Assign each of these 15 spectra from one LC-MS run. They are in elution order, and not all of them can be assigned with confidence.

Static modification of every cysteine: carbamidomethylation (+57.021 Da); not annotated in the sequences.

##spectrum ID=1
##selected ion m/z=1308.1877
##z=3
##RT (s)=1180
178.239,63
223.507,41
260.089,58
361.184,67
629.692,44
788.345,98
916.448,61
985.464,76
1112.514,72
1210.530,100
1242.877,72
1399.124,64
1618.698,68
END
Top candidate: SGDET(ph)PGSEAPGDKAVEEQGDDQDSEKS(ph)KPAGSDGER as its M+1 isotope
Assignment confidence: outside chance
Close rivals: SGDET(ph)PGSEAPGDKAVEEQGDDQDS(ph)EKSKPAGSDGER as its M+1 isotope - outside chance; SGDET(ph)PGS(ph)EAPGDKAVEEQGDDQDSEKSKPAGSDGER as its M+1 isotope - outside chance; SGDETPGS(ph)EAPGDKAVEEQGDDQDSEKS(ph)KPAGSDGER as its M+1 isotope - outside chance
Localization is not certain.
Observed mass: 3921.541 Da (M+1 peak)
Annotation, taking the likeliest candidate: [(361.18, "y3"), (788.35, "y8"), (916.45, "y9"), (260.09, "b3"), (985.46, "y10-H3PO4")]

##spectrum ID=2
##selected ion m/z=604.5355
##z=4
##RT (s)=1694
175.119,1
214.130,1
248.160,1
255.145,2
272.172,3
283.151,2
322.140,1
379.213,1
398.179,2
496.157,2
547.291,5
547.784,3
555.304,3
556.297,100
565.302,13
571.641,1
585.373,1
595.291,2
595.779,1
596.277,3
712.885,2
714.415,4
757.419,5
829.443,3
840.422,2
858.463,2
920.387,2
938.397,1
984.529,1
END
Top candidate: unassigned
Observed mass: 2414.113 Da

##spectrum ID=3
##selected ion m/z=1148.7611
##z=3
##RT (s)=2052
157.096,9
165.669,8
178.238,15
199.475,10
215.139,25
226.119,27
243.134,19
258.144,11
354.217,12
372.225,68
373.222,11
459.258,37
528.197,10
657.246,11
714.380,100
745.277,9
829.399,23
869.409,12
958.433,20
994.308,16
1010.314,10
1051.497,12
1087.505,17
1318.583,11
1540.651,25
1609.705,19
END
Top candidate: ELVGDTGS(ph)QEGDNEQPS(ph)GS(ph)ETEEDPSASPQK
Assignment confidence: outside chance
Close rivals: ELVGDT(ph)GSQEGDNEQPS(ph)GS(ph)ETEEDPSASPQK - outside chance; ELVGDT(ph)GS(ph)QEGDNEQPSGS(ph)ETEEDPSASPQK - outside chance; ELVGDTGSQEGDNEQPS(ph)GS(ph)ET(ph)EEDPSASPQK - outside chance
Localization is not certain.
Observed mass: 3443.261 Da
Annotation, taking the likeliest candidate: [(372.23, "y3"), (459.26, "y4"), (714.38, "y7"), (829.40, "y8"), (1087.51, "y10"), (243.13, "b2"), (258.14, "y2-NH3"), (354.22, "y3-H2O"), (869.41, "b9-H3PO4"), (215.14, "a2"), (157.10, "int. VG"), (226.12, "int. QP")]

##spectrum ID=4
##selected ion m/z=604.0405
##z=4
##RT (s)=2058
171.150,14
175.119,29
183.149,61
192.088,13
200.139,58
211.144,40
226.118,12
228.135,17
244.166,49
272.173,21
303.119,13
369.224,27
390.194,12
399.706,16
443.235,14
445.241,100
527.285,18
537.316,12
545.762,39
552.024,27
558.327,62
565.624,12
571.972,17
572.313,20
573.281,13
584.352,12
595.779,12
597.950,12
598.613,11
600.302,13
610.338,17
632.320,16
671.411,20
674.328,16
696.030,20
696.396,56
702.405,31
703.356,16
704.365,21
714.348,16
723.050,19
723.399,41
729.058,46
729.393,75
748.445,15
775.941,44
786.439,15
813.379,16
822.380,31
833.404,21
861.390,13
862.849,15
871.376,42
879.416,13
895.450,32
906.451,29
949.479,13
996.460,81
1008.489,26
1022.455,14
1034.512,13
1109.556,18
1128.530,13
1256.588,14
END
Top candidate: S(ph)KESLQEAGKSDANTDLIGGSPK as its M+1 isotope
Assignment confidence: uncertain
Close rivals: SKES(ph)LQEAGKSDANTDLIGGSPK as its M+1 isotope - outside chance
Localization is not certain.
Observed mass: 2412.133 Da (M+1 peak)
Annotation, taking the likeliest candidate: [(244.17, "y2"), (445.24, "y5"), (558.33, "y6"), (671.41, "y7"), (786.44, "y8"), (871.38, "b16(2+)"), (527.29, "b5-H3PO4"), (714.35, "b14-H3PO4(2+)"), (822.38, "b16-H3PO4(2+)"), (862.85, "b16-NH3(2+)"), (228.14, "int. IGG")]

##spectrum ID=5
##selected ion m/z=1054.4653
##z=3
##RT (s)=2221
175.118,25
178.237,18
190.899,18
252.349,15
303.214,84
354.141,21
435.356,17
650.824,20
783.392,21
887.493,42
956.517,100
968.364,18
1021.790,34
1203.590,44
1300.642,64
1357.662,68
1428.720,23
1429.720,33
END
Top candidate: LDVS(ph)HSDTEESVTDHAGPPSSELQGSDKR as its M+1 isotope
Assignment confidence: outside chance
Close rivals: LDVSHS(ph)DTEESVTDHAGPPSSELQGSDKR as its M+1 isotope - outside chance; LDVSHSDTEES(ph)VTDHAGPPSSELQGSDKR as its M+1 isotope - outside chance; LDVSHSDT(ph)EESVTDHAGPPSSELQGSDKR as its M+1 isotope - outside chance
Localization is not certain.
Observed mass: 3160.374 Da (M+1 peak)
Annotation, taking the likeliest candidate: [(175.12, "y1"), (303.21, "y2"), (1203.59, "y11"), (1300.64, "y12"), (650.82, "y12(2+)"), (1357.66, "y13"), (354.14, "int. TDH")]

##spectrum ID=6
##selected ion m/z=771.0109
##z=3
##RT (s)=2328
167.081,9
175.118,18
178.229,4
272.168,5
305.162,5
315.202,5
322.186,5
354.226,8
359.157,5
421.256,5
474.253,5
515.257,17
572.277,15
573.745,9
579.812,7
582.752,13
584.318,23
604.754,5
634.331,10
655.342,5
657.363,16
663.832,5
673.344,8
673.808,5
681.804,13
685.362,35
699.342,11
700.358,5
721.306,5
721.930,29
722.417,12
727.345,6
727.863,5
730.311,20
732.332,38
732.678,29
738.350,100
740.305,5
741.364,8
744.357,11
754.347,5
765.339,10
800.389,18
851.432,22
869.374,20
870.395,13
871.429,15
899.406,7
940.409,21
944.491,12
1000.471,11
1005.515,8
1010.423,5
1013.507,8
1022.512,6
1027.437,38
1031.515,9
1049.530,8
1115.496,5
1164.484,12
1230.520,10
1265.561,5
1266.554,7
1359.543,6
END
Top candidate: GS(ph)RVN(deam)GLPSPTHSAHCSFYR
Assignment confidence: probable
Calculated mass: 2310.0001 Da
Observed mass: 2310.011 Da
Annotation: [(175.12, "y1"), (572.28, "y4"), (869.37, "y6"), (940.41, "y7"), (1027.44, "y8"), (1164.48, "y9"), (582.75, "y9(2+)"), (1265.56, "y10"), (681.80, "y11(2+)"), (765.34, "b7"), (1010.42, "y8-NH3"), (573.75, "y9-H2O(2+)"), (851.43, "b9-H3PO4"), (1049.53, "b11-H3PO4"), (1266.55, "b12-H2O"), (741.36, "b15-H3PO4(2+)"), (738.35, "prec-H3PO4(3+)")]

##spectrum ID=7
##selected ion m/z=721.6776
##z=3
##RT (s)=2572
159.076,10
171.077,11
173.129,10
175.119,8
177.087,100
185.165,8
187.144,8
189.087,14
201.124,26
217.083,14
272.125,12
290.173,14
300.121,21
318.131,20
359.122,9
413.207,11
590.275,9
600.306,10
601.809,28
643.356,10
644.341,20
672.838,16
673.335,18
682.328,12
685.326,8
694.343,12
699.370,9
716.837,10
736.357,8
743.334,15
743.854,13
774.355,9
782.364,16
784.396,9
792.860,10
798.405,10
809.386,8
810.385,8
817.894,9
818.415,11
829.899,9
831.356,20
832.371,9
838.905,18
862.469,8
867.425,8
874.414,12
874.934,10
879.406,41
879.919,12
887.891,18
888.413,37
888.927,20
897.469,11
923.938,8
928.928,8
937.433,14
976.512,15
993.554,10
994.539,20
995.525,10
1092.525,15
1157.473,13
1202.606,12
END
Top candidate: TSTPTGHGAS(ph)PTKQDDLVISA
Assignment confidence: probable
Calculated mass: 2161.9893 Da
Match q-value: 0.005
Observed mass: 2162.011 Da
Annotation: [(177.09, "y2"), (290.17, "y3"), (888.93, "y17(2+)"), (189.09, "b2"), (682.33, "b7"), (810.39, "b9"), (831.36, "b16(2+)"), (887.89, "b17(2+)"), (937.43, "b18(2+)"), (159.08, "y2-H2O"), (829.90, "y16-NH3(2+)"), (879.92, "y17-H2O(2+)"), (928.93, "y18-NH3(2+)"), (171.08, "b2-H2O"), (272.13, "b3-H2O"), (879.41, "b10-H3PO4"), (1157.47, "b12-H2O"), (782.36, "b16-H3PO4(2+)"), (838.91, "b17-H3PO4(2+)"), (359.12, "int. QDD"), (685.33, "int. PTKQDD")]

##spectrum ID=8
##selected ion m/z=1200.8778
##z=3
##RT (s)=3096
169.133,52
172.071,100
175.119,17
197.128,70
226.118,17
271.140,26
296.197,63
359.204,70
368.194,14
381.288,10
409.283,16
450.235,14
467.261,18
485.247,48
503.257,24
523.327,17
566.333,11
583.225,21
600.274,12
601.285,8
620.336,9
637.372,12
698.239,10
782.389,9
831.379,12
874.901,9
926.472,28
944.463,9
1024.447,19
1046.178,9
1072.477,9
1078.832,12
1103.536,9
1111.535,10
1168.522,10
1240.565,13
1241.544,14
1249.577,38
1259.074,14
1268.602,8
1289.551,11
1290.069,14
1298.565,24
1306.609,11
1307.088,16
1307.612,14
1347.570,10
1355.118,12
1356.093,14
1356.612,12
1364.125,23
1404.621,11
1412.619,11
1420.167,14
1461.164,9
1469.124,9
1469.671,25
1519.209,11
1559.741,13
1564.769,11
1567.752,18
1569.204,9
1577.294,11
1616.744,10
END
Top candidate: GNVPVVLNNPY(ph)S(ph)ENEQSPASGKQSPTKN(deam)GSPSR
Assignment confidence: outside chance
Close rivals: GNVPVVLNNPYSENEQSPASGKQS(ph)PTKNGS(ph)PSR as its M+1 isotope - outside chance; GNVPVVLNNPYSENEQSPASGKQSPT(ph)KNGS(ph)PSR as its M+1 isotope - outside chance; GNVPVVLNNPYSENEQS(ph)PASGKQS(ph)PTKNGSPSR as its M+1 isotope - outside chance
Observed mass: 3599.612 Da
Annotation, taking the likeliest candidate: [(175.12, "y1"), (359.20, "y3"), (503.26, "y5"), (1347.57, "y24(2+)"), (172.07, "b2"), (271.14, "b3"), (368.19, "b4"), (467.26, "b5"), (566.33, "b6"), (485.25, "y5-H2O"), (600.27, "y6-H2O"), (926.47, "y9-H2O"), (1168.52, "y22-H2O(2+)"), (1298.57, "y24-H3PO4(2+)"), (1412.62, "y26-H3PO4(2+)"), (1616.74, "y30-H3PO4(2+)"), (450.24, "b5-NH3"), (296.20, "int. VPV"), (409.28, "int. PVVL"), (523.33, "int. PVVLN")]

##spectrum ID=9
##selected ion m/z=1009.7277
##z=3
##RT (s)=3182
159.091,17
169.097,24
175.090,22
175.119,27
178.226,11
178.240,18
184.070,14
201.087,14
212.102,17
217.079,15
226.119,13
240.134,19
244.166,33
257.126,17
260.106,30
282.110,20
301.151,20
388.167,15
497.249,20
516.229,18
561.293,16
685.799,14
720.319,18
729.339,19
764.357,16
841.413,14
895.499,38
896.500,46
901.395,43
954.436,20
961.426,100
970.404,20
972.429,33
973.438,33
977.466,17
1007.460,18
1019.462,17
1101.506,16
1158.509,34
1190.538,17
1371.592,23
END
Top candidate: MGAQQDDGNDVCPTS(ph)PDWAGDMTQGHR as its M+1 isotope
Assignment confidence: favoured
Close rivals: MGAQQDDGNDVCPT(ph)SPDWAGDMTQGHR as its M+1 isotope - outside chance
Localization is not certain.
Observed mass: 3026.161 Da (M+1 peak)
Annotation, taking the likeliest candidate: [(175.12, "y1"), (729.34, "y6"), (901.40, "y8"), (972.43, "y9"), (1158.51, "y10"), (685.80, "y12(2+)"), (260.11, "b3"), (388.17, "b4"), (516.23, "b5"), (257.13, "int. GAQ"), (159.09, "imm(W)"), (973.44, "y9 isotope")]

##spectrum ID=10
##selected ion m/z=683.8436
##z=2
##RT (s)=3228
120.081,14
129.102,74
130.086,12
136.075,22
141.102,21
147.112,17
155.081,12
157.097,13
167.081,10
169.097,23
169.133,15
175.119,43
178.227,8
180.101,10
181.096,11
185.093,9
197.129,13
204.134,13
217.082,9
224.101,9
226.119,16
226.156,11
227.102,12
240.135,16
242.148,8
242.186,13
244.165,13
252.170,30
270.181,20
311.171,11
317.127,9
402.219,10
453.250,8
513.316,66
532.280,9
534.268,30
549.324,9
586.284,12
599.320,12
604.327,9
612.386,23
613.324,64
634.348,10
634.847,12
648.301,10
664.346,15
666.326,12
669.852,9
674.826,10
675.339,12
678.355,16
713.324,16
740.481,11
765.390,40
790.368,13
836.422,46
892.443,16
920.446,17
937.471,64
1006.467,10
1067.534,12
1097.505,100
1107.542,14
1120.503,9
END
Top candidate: (fo)-KICTASENFLR
Assignment confidence: favoured
Observed mass: 1365.673 Da
Annotation: [(175.12, "y1"), (678.36, "y5"), (765.39, "y6"), (836.42, "y7"), (937.47, "y8"), (1097.51, "y9"), (157.10, "b1"), (270.18, "b2"), (532.28, "y4-NH3"), (920.45, "y8-NH3"), (252.17, "b2-H2O"), (129.10, "a1"), (242.19, "a2"), (402.22, "a3"), (675.34, "prec-NH3(2+)"), (217.08, "int. SE"), (120.08, "imm(F)")]

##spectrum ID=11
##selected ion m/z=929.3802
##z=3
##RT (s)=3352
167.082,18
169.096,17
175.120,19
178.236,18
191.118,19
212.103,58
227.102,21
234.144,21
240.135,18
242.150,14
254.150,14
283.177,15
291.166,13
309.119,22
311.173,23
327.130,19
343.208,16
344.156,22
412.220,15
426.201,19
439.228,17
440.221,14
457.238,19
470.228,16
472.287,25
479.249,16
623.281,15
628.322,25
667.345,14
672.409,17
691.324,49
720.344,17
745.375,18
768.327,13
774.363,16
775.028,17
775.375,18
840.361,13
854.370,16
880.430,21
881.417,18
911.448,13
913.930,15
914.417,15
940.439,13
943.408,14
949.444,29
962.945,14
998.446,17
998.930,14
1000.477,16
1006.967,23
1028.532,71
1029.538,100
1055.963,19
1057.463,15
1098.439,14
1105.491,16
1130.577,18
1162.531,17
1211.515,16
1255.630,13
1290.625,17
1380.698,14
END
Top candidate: QSQIQVFEDGADTTS(ph)PET(ph)PDSSASK as its M+1 isotope
Assignment confidence: favoured
Close rivals: QSQIQVFEDGADTT(ph)SPET(ph)PDSSASK as its M+1 isotope - outside chance; QSQIQVFEDGADT(ph)TSPET(ph)PDSSASK as its M+1 isotope - outside chance
Localization is not certain.
Observed mass: 2785.119 Da (M+1 peak)
Annotation, taking the likeliest candidate: [(234.14, "y2"), (479.25, "y5"), (691.32, "y7"), (1098.44, "y10"), (344.16, "b3"), (457.24, "b4"), (774.36, "y8-H3PO4"), (1000.48, "y10-H3PO4"), (327.13, "b3-NH3"), (439.23, "b4-H2O"), (440.22, "b4-NH3"), (667.35, "b6-NH3")]

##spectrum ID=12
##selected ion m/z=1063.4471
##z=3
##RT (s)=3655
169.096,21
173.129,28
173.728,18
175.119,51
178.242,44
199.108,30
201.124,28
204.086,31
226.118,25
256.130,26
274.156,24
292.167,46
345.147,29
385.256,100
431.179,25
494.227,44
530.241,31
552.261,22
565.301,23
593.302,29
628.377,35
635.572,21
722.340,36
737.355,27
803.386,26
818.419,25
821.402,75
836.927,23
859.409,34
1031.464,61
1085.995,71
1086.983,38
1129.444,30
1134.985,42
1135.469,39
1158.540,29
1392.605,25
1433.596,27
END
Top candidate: KYSDVEVPASVTGHSFAS(ph)DGDSGTCS(ph)PLR as its M+2 isotope
Assignment confidence: uncertain
Close rivals: KYSDVEVPASVTGHS(ph)FASDGDSGTCS(ph)PLR as its M+2 isotope - outside chance; KYSDVEVPAS(ph)VTGHSFASDGDSGTCS(ph)PLR as its M+2 isotope - outside chance; KYSDVEVPASVTGHSFAS(ph)DGDS(ph)GTCSPLR as its M+2 isotope - outside chance
Localization is not certain.
Observed mass: 3187.319 Da (M+2 peak)
Annotation, taking the likeliest candidate: [(175.12, "y1"), (385.26, "y3"), (552.26, "y4"), (1129.44, "y10"), (292.17, "b2"), (494.23, "b4"), (593.30, "b5"), (722.34, "b6"), (821.40, "b7"), (859.41, "y8-H3PO4"), (1031.46, "y10-H3PO4"), (274.16, "b2-H2O"), (803.39, "b7-H2O"), (565.30, "a5"), (169.10, "int. PA"), (173.13, "int. VT-CO"), (201.12, "int. VT"), (256.13, "int. PAS"), (431.18, "int. SDVE")]

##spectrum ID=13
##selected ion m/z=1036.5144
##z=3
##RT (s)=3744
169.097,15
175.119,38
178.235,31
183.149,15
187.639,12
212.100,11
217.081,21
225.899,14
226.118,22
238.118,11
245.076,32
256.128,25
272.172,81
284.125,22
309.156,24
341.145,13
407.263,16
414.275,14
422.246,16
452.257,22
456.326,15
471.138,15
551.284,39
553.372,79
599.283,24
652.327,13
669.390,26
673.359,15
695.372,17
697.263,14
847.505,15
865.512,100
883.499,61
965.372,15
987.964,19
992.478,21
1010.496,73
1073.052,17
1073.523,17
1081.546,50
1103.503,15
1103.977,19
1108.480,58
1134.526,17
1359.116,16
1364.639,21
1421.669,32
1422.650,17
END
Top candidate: KATLPSAPVPGPGLETAGPADAPSGAVSGGGS(ph)PR as its M+1 isotope
Assignment confidence: uncertain
Close rivals: KATLPSAPVPGPGLETAGPADAPSGAVS(ph)GGGSPR as its M+1 isotope - uncertain
Localization is not certain.
Observed mass: 3106.521 Da (M+1 peak)
Annotation, taking the likeliest candidate: [(175.12, "y1"), (272.17, "y2"), (697.26, "y7"), (1108.48, "y12"), (414.28, "b4"), (669.39, "b7"), (865.51, "b9"), (599.28, "y7-H3PO4"), (1010.50, "y12-H3PO4"), (1081.55, "y13-H3PO4"), (1364.64, "y16-H3PO4"), (1421.67, "y17-H3PO4"), (847.51, "b9-H2O"), (169.10, "int. AP"), (226.12, "int. AGP"), (238.12, "int. PSA-H2O"), (256.13, "int. PSA"), (284.13, "int. PAD"), (309.16, "int. PGPG"), (341.15, "int. GPAD"), (551.28, "int. PGPGLE")]

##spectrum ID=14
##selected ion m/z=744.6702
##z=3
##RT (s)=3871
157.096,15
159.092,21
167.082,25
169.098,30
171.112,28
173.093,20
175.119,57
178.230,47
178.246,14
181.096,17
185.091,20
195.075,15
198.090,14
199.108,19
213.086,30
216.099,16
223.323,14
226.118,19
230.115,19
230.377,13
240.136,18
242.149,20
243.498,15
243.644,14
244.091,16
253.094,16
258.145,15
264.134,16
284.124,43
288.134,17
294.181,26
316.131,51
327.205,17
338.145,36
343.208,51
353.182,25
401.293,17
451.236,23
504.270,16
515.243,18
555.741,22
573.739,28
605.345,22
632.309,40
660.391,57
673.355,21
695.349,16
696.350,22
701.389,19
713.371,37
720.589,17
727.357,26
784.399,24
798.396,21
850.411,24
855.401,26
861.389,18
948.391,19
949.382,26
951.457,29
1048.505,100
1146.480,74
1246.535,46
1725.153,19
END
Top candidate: WEIAAAAAETAPTSTYSS(ph)PAR as its M+1 isotope
Assignment confidence: uncertain
Close rivals: WEIAAAAAETAPTSTYS(ph)SPAR as its M+1 isotope - outside chance; WEIAAAAAETAPTST(ph)YSSPAR as its M+1 isotope - outside chance
Localization is not certain.
Observed mass: 2230.989 Da (M+1 peak)
Annotation, taking the likeliest candidate: [(175.12, "y1"), (343.21, "y3"), (948.39, "y8"), (1146.48, "y10"), (573.74, "y10(2+)"), (316.13, "b2"), (713.37, "b7"), (784.40, "b8"), (850.41, "y8-H3PO4"), (951.46, "y9-H3PO4"), (1048.51, "y10-H3PO4"), (695.35, "b7-H2O"), (288.13, "a2"), (327.21, "int. IAAA"), (159.09, "imm(W)"), (696.35, "b7-H2O isotope")]

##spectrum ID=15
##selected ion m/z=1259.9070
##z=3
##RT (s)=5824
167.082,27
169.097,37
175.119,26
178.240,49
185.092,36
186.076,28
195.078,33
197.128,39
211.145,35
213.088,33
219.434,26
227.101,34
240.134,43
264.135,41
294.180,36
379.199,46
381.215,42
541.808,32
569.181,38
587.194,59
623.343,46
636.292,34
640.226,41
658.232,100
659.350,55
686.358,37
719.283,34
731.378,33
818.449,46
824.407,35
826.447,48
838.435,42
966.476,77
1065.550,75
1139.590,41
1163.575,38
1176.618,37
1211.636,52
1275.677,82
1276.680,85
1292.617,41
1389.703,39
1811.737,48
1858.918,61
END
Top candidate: SDS(ph)DEAAPAAPS(ph)PPPSPLAPSPSTNPLVDVELESFK as its M+1 isotope
Assignment confidence: outside chance
Close rivals: S(ph)DSDEAAPAAPS(ph)PPPSPLAPSPSTNPLVDVELESFK as its M+1 isotope - outside chance; SDSDEAAPAAPS(ph)PPPS(ph)PLAPSPSTNPLVDVELESFK as its M+1 isotope - outside chance; SDS(ph)DEAAPAAPSPPPS(ph)PLAPSPSTNPLVDVELESFK as its M+1 isotope - outside chance
Localization is not certain.
Observed mass: 3776.699 Da (M+1 peak)
Annotation, taking the likeliest candidate: [(294.18, "y2"), (381.22, "y3"), (623.34, "y5"), (966.48, "y8"), (1065.55, "y9"), (1275.68, "y11"), (1389.70, "y12"), (1858.92, "y17"), (686.36, "y12-H2O(2+)"), (587.19, "b6-H3PO4"), (658.23, "b7-H3PO4"), (240.13, "int. AAP"), (379.20, "int. PPPS"), (1276.68, "y11 isotope")]

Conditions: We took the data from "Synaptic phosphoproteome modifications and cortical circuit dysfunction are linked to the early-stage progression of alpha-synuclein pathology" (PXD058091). The material is from Mus musculus. Conditions of this sample: strain: C57; material: sensorimotor cortex homogenate; treatment: alpha-synuclein preformed fibrils; time: 3 months post-injection; extract: phosphopeptide enrichment (PolyMAC). The peptides result from digestion with trypsin. Instrument = Orbitrap Fusion Lumos; fragmentation = HCD.